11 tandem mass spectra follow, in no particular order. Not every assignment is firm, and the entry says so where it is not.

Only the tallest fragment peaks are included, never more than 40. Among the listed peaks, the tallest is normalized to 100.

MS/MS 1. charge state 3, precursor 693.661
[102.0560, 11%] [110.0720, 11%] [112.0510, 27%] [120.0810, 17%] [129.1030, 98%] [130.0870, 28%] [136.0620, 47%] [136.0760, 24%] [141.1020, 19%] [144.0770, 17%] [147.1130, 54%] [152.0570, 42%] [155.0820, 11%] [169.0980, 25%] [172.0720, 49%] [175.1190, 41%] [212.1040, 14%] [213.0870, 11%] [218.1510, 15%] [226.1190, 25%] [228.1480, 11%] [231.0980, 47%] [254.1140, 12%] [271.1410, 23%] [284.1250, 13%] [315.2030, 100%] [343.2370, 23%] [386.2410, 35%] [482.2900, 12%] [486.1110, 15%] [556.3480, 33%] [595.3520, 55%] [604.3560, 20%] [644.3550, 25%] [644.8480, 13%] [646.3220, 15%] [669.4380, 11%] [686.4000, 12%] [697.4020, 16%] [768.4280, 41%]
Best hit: NGVSSDVET[+79.9663]DKVPDAVAPAK
Match probability: 70%
Other possibilities: NGVSS[+79.9663]DVETDKVPDAVAPAK, probability 10%; NGVS[+79.9663]SDVETDKVPDAVAPAK, probability 10%
Same sequence; the site is what is uncertain.
Organism: Neurospora crassa; Neutral mass: 2077.961 Da
Assigned peaks, taking the likeliest candidate: y(3) at 315.2030 | y(1)-H2O at 129.1030 | y(1) at 147.1130 | b(2) at 172.0720 | y(8) at 768.4280 | y(4) at 386.2410 | y(6) at 556.3480 | y(1)-NH3 at 130.0870 | b(3) at 271.1410 | a(2) at 144.0770 | y(2) at 218.1510 | y(12)++ at 646.3220 | internal PDA at 284.1250 | b(3)-NH3 at 254.1140 | immonium E at 102.0560

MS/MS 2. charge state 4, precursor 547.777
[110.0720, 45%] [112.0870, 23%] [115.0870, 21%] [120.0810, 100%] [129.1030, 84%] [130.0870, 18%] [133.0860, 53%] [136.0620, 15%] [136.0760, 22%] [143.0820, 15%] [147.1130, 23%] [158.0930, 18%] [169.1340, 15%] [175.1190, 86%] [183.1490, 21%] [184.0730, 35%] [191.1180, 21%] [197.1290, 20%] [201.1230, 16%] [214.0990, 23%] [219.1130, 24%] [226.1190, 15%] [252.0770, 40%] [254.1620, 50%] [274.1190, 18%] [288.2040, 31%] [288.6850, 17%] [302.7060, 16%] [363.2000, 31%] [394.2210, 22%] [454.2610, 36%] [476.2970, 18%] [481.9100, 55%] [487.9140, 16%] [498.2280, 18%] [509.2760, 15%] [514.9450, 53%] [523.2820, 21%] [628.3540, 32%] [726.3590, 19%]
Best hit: RPAS[+79.9663]PLPPRDSVNSSAITSR
Match probability: 70%
Other possibilities: RPASPLPPRDSVNSS[+79.9663]AITSR, probability 5%; RPASPLPPRDS[+79.9663]VNSSAITSR, probability 5%
Same sequence; the site is what is uncertain.
Organism: Neurospora crassa; Neutral mass: 2187.079 Da
Assigned peaks, taking the likeliest candidate: y(1) at 175.1190 | b(2) at 254.1620 | b(12)-H3PO4++ at 628.3540 | y(3) at 363.2000 | immonium R-NH3 at 112.0870 | b(4)-H3PO4 at 394.2210 | p-H3PO4++++ at 523.2820 | y(1)-NH3 at 158.0930

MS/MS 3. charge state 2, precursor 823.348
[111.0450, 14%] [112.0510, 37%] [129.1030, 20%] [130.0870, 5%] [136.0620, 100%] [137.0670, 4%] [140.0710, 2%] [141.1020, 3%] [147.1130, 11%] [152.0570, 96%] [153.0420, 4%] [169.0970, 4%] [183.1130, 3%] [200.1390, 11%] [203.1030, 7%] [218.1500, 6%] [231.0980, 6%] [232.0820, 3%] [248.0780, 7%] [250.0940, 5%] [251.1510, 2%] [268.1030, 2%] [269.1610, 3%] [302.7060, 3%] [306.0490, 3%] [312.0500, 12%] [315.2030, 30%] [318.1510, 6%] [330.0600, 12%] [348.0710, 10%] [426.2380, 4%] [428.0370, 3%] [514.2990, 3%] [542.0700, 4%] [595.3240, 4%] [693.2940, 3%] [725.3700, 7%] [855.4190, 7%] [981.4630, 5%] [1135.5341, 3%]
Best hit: KAST[+79.9663]VGS[+79.9663]PDEAQPAK
Match probability: 50%
Other possibilities: KAS[+79.9663]TVGS[+79.9663]PDEAQPAK, probability 45%
Same sequence; the site is what is uncertain.
Organism: Neurospora crassa; Neutral mass: 1644.681 Da
Assigned peaks, taking the likeliest candidate: y(3) at 315.2030 | y(1)-H2O at 129.1030 | b(2) at 200.1390 | y(1) at 147.1130 | y(8) at 855.4190 | y(2) at 218.1500 | y(10)-H3PO4 at 981.4630 | y(1)-NH3 at 130.0870 | y(4)-NH3 at 426.2380 | b(3)-H2O at 269.1610 | b(7)-H3PO4 at 693.2940 | b(2)-NH3 at 183.1130 | y(5) at 514.2990

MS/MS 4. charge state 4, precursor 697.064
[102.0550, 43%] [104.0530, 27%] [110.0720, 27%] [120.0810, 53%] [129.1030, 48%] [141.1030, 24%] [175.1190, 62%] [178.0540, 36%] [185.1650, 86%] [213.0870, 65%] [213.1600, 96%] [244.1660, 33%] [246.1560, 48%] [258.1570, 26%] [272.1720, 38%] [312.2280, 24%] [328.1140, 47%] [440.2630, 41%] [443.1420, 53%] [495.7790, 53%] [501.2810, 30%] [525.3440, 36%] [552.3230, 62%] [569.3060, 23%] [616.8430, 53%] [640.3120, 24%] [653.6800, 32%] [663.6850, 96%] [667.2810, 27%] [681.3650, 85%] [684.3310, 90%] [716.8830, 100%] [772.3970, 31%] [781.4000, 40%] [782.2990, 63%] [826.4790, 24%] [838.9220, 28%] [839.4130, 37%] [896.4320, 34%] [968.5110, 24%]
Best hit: RTS[+79.9663]IEDPDDDEAEEIFVSRPTGAR
Match probability: 95%
Other possibilities: -
Elemental formula: C112H178N33O48P; Organism: Neurospora crassa; Neutral mass: 2784.227 Da
Assigned peaks: y(13)++ at 716.8830 | b(6)-H3PO4 at 684.3310 | y(12)++ at 681.3650 | internal DP at 213.0870 | b(6) at 782.2990 | y(10)++ at 552.3230 | y(1) at 175.1190 | y(9)++ at 495.7790 | y(11)++ at 616.8430 | internal DPDD at 443.1420 | immonium F at 120.0810 | y(2) at 246.1560 | internal DPD at 328.1140 | immonium E at 102.0550 | b(4)-H3PO4 at 440.2630 | y(14)++ at 781.4000 | y(16)++ at 896.4320 | y(14)-H2O++ at 772.3970 | y(5) at 501.2810 | y(15)++ at 838.9220 | b(5) at 667.2810 | b(2) at 258.1570 | b(5)-H3PO4 at 569.3060

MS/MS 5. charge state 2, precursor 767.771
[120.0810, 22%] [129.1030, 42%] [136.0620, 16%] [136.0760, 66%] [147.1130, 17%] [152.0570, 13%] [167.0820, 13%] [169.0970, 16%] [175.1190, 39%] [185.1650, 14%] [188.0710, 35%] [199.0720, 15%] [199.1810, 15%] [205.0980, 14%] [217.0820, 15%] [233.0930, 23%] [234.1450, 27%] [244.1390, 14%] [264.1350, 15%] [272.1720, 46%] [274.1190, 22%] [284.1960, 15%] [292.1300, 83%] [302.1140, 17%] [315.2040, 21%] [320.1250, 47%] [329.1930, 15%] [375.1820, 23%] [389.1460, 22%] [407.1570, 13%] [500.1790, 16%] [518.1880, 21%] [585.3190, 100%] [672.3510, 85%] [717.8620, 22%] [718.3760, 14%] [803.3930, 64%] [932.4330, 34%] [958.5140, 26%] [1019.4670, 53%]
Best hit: S[+79.9663]SYSEMSPLMS[+79.9663]R
Match probability: 50%
Other possibilities: SS[+79.9663]YSEMSPLMS[+79.9663]R, probability 45%
Same sequence; the site is what is uncertain.
Organism: Neurospora crassa; Neutral mass: 1533.527 Da
Assigned peaks, taking the likeliest candidate: y(5)-H3PO4 at 585.3190 | y(6)-H3PO4 at 672.3510 | immonium Y at 136.0760 | y(7)-H3PO4 at 803.3930 | y(9)-H3PO4 at 1019.4670 | b(3)-H3PO4 at 320.1250 | y(1) at 175.1190 | y(8)-H3PO4 at 932.4330 | y(3)-H3PO4 at 375.1820 | internal SE at 217.0820 | internal SE-H2O at 199.0720 | y(2)-H3PO4 at 244.1390 | b(4)-H3PO4 at 407.1570

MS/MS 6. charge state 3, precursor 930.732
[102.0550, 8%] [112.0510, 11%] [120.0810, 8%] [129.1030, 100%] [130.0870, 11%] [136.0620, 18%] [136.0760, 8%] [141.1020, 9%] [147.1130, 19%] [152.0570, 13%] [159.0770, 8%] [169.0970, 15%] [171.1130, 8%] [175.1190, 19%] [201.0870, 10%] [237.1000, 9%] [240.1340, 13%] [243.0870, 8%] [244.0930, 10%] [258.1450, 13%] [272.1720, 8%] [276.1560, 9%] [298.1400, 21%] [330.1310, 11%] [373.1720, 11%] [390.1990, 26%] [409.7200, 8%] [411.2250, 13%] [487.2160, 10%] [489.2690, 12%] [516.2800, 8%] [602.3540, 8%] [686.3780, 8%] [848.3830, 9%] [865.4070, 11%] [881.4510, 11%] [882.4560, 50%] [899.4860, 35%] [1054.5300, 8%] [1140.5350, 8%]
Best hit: GEKGDS[+79.9663]SAGSRPDSAT[+79.9663]EVPAELVNEK
Match probability: 10%
Other possibilities: GEKGDSS[+79.9663]AGSRPDSAT[+79.9663]EVPAELVNEK, probability 10%; GEKGDSSAGSRPDS[+79.9663]AT[+79.9663]EVPAELVNEK, probability 10%; GEKGDS[+79.9663]SAGSRPDS[+79.9663]ATEVPAELVNEK, probability 10%
Same sequence; the site is what is uncertain.
Neutral mass: 2789.174 Da
Assigned peaks, taking the likeliest candidate: y(1)-H2O at 129.1030 | y(8)-NH3 at 882.4560 | y(8) at 899.4860 | y(3) at 390.1990 | b(3)-NH3 at 298.1400 | y(1) at 147.1130 | internal PAEL at 411.2250 | y(2)-H2O at 258.1450 | y(4) at 489.2690 | y(3)-NH3 at 373.1720 | y(1)-NH3 at 130.0870 | b(5) at 487.2160 | y(2) at 276.1560 | a(2) at 159.0770 | y(5) at 602.3540 | immonium E at 102.0550

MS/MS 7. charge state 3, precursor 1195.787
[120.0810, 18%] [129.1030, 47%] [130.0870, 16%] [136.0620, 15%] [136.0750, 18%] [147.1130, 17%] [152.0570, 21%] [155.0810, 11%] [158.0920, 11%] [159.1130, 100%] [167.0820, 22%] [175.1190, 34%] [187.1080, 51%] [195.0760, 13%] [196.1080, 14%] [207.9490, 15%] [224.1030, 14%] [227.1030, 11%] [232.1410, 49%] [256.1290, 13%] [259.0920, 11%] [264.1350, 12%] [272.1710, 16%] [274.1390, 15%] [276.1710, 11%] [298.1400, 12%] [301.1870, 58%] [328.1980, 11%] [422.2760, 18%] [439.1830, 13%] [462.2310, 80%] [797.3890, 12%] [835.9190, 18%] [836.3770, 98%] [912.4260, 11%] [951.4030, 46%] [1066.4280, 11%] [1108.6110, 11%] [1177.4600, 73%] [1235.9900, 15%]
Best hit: SVSSTSGMLS[+79.9663]PPEDEGEYDDLS[+79.9663]DDDMEDFKK
Match probability: 40%
Other possibilities: SVSSTS[+79.9663]GMLSPPEDEGEYDDLS[+79.9663]DDDMEDFKK, probability 10%
Same sequence; the site is what is uncertain.
Neutral mass: 3584.339 Da
Assigned peaks, taking the likeliest candidate: a(2) at 159.1130 | b(2) at 187.1080 | y(1)-H2O at 129.1030 | immonium F at 120.0810 | y(3) at 422.2760 | immonium Y at 136.0750 | y(1) at 147.1130 | y(1)-NH3 at 130.0870 | y(21)-H3PO4++ at 1235.9900 | b(3) at 274.1390 | b(3)-H2O at 256.1290 | internal PPED at 439.1830 | y(6) at 797.3890 | y(7) at 912.4260

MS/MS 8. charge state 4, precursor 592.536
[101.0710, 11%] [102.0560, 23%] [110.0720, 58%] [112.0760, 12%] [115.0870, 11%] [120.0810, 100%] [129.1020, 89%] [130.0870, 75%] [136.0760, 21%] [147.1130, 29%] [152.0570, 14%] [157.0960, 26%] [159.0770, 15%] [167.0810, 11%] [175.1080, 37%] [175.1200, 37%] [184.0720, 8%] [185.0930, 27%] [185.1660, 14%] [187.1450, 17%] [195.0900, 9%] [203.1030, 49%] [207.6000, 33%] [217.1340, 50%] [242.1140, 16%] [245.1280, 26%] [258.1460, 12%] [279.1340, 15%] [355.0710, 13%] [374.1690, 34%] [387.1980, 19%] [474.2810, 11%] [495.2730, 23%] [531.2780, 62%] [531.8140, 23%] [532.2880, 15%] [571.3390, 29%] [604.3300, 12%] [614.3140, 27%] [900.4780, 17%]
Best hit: TTGNPFETTLIGHSAKT[+79.9663]PSAEK
Match probability: 85%
Other possibilities: -
Elemental formula: C99H160N27O38P; Organism: Neurospora crassa; Neutral mass: 2366.115 Da
Assigned peaks: immonium F at 120.0810 | y(1)-H2O at 129.1020 | y(1)-NH3 at 130.0870 | y(5) at 531.2780 | immonium H at 110.0720 | internal PF-CO at 217.1340 | b(2) at 203.1030 | a(2) at 175.1080 | b(4) at 374.1690 | y(1) at 147.1130 | y(6)-H3PO4 at 614.3140 | b(2)-H2O at 185.0930 | internal PF at 245.1280 | immonium E at 102.0560 | y(9)-H3PO4 at 900.4780 | b(3)-H2O at 242.1140 | internal TG at 159.0770 | y(12)-H3PO4++ at 604.3300 | y(2)-H2O at 258.1460

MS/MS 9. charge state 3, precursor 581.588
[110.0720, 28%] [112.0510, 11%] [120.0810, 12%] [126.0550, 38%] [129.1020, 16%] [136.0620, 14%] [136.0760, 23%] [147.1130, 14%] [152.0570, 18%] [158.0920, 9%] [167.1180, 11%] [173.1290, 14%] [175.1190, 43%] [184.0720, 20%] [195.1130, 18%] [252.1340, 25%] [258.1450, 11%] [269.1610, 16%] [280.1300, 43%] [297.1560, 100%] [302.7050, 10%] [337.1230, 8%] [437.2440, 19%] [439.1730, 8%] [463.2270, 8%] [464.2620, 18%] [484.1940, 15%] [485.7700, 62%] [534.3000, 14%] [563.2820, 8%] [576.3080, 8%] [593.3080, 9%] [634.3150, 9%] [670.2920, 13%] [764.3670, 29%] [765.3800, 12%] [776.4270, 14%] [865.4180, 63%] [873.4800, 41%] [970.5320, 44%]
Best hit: SRNNS[+79.9663]EPPFASGANSK
Match probability: 55%
Other possibilities: S[+79.9663]RNNSEPPFASGANSK, probability 35%
Same sequence; the site is what is uncertain.
Organism: Neurospora crassa; Neutral mass: 1741.742 Da
Assigned peaks, taking the likeliest candidate: y(8)-NH3 at 764.3670 | y(1)-H2O at 129.1020 | y(1) at 147.1130 | b(6)-H3PO4 at 670.2920 | immonium F at 120.0810 | y(7) at 634.3150 | y(6) at 563.2820

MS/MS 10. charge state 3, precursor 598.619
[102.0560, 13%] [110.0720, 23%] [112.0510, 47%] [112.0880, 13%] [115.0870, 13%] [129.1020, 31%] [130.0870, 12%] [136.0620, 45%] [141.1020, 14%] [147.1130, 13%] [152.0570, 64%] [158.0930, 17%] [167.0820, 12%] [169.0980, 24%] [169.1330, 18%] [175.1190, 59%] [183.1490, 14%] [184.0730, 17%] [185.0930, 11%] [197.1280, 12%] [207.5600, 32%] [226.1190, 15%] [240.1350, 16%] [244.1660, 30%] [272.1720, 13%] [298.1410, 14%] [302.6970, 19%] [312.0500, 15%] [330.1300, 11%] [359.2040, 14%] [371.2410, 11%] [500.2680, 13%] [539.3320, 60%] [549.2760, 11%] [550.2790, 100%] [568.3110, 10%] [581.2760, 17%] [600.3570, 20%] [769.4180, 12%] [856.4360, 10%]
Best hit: VASIASGSNAS[+79.9663]TEPAPVR
Match probability: 35%
Other possibilities: VAS[+79.9663]IASGSNASTEPAPVR, probability 10%; VASIAS[+79.9663]GSNASTEPAPVR, probability 10%
Same sequence; the site is what is uncertain.
Neutral mass: 1792.835 Da
Assigned peaks, taking the likeliest candidate: y(5) at 539.3320 | y(1) at 175.1190 | y(1)-NH3 at 158.0930 | b(3)-H2O at 240.1350 | internal EPA at 298.1410 | immonium E at 102.0560 | immonium R-NH3 at 112.0880 | y(7) at 769.4180 | y(3) at 371.2410 | b(7)-H2O at 568.3110

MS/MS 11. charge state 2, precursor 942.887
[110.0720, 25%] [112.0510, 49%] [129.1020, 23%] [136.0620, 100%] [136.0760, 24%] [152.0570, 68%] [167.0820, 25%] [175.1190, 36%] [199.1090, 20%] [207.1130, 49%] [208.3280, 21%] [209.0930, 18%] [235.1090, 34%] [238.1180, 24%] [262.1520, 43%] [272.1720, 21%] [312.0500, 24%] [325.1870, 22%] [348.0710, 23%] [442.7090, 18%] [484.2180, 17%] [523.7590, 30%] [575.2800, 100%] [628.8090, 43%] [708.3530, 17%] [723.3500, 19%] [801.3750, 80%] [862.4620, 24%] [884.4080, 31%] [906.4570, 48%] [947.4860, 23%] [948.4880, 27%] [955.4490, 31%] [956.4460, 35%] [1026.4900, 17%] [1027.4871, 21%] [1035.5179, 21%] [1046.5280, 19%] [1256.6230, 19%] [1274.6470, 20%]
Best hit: AYEPS[+79.9663]LAS[+79.9663]PTSGSQTTK
Match probability: 90%
Other possibilities: -
Elemental formula: C73H119N19O35P2; Organism: Neurospora crassa; Neutral mass: 1883.759 Da
Assigned peaks: a(2) at 207.1130 | y(9) at 906.4570 | b(2) at 235.1090 | y(11)-H3PO4++ at 523.7590 | immonium Y at 136.0760 | y(1)-H2O at 129.1020 | y(11)-H3PO4 at 1046.5280 | y(7) at 708.3530

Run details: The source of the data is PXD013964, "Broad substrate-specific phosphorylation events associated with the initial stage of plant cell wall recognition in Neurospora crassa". The material is from Neurospora crassa. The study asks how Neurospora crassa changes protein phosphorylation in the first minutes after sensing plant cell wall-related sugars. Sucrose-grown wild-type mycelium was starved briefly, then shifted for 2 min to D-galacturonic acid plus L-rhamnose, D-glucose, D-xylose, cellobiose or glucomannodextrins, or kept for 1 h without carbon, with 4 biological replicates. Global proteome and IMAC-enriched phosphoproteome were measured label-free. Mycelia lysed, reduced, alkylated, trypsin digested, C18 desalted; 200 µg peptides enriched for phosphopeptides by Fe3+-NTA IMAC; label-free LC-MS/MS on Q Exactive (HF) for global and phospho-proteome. The proteins were cleaved with trypsin.